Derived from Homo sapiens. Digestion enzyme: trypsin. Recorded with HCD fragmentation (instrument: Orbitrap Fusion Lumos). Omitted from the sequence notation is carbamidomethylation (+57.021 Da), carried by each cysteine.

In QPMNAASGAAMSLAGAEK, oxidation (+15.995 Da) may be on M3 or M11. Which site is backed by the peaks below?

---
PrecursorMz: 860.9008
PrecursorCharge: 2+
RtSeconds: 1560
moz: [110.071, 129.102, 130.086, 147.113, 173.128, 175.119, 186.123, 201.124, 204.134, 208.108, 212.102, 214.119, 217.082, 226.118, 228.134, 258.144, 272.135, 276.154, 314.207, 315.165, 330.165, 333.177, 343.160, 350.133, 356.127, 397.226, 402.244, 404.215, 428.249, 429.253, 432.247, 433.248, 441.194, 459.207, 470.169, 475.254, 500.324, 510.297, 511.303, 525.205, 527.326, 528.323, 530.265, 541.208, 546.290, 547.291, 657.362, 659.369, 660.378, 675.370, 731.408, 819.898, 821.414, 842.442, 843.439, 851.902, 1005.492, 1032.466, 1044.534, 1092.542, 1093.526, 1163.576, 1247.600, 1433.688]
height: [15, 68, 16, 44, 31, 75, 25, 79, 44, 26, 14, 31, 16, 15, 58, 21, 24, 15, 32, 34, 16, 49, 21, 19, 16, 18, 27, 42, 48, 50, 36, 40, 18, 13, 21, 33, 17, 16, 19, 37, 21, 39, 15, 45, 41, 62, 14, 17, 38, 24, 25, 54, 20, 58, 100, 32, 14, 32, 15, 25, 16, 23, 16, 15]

So it is M3: QPM(+15.99)NAASGAAMSLAGAEK. When tested against y11 at 1005.492, y12 at 1092.542 and y13 at 1163.576, the placement at M3 holds and the placement at M11 does not.

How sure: 0.99
What each peak is:
- 129.102: y1-H2O
- 130.086: y1-NH3
- 147.113: y1
- 208.108: b2-H2O
- 226.118: b2
- 258.144: y2-H2O
- 276.154: y2
- 330.165: y3-NH3
- 356.127: b3-NH3
- 404.215: y4
- 470.169: b4-NH3
- 475.254: y5
- 541.208: b5-NH3
- 657.362: y7-H2O
- 675.370: y7
- 851.902: parent-H2O++
- 1005.492: y11
- 1092.542: y12
- 1163.576: y13